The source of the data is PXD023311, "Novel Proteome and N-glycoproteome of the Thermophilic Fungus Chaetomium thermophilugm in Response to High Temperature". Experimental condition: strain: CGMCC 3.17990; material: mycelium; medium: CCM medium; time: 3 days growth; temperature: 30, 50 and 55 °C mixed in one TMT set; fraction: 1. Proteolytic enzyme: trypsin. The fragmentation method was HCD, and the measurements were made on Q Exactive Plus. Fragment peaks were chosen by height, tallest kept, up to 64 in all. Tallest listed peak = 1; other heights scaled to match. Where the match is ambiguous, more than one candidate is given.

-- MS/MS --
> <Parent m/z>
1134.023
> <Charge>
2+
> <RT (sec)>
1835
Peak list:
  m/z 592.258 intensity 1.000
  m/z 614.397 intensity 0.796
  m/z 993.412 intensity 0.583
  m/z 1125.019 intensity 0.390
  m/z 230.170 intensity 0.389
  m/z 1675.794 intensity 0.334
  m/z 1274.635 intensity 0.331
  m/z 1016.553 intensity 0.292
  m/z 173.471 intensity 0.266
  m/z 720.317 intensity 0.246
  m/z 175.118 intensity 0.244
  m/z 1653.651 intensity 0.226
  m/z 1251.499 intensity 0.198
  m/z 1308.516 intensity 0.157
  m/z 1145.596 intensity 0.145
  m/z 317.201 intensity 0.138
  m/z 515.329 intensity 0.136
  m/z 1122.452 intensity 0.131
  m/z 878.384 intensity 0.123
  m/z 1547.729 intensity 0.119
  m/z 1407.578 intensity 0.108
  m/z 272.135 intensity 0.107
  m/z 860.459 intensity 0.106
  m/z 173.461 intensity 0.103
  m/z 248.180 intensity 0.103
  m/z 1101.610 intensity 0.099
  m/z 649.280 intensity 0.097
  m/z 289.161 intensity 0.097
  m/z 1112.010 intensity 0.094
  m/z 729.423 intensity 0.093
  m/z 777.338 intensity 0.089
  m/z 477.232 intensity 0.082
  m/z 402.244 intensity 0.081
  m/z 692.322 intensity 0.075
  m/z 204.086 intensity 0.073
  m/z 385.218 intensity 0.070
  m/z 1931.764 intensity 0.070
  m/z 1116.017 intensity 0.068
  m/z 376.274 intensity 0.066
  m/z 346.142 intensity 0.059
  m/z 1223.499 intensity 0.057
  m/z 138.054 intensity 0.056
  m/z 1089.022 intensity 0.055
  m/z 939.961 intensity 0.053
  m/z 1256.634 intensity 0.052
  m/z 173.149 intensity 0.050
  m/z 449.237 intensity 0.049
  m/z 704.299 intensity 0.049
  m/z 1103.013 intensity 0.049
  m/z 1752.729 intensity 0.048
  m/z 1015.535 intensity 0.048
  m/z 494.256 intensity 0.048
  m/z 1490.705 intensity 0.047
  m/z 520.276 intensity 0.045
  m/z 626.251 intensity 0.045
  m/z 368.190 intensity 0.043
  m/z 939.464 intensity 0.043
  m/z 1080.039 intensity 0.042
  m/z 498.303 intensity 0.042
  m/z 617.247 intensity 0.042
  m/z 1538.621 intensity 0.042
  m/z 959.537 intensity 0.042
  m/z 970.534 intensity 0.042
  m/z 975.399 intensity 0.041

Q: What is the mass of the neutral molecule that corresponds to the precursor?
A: (m/z − 1.00728) × 2 = 2266.031 Da.

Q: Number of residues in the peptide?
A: The peptide has 19 residues.

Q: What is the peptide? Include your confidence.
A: [TMT6plex]-SC[Carbamidomethyl]DGAGTDEEGVMDVLLNR (firm)

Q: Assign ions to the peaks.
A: 175.12 [y1], 289.16 [y2], 402.24 [y3], 515.33 [y4], 614.40 [y5], 729.42 [y6], 860.46 [y7], 959.54 [y8], 1016.55 [y9], 1145.60 [y10], 1274.64 [y11], 1490.71 [y13], 1547.73 [y14], 1675.79 [y16], 317.20 [b1], 477.23 [b2], 592.26 [b3], 649.28 [b4], 720.32 [b5], 777.34 [b6], 878.38 [b7], 993.41 [b8], 1122.45 [b9], 1251.50 [b10], 1308.52 [b11], 1407.58 [b12], 1538.62 [b13], 1653.65 [b14], 1752.73 [b15], 272.14 [y2-NH3], 385.22 [y3-NH3], 498.30 [y4-NH3], 1256.63 [y11-H2O], 975.40 [b8-H2O], 449.24 [a2], 692.32 [a5], 1223.50 [a10], 1125.02 [precursor-H2O^2], 346.14 [int. VMD], 230.17 [cleaved tag]

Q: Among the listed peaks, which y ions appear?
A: y1, y2, y3, y4, y5, y6, y7, y8, y9, y10, y11, y13, y14 and y16.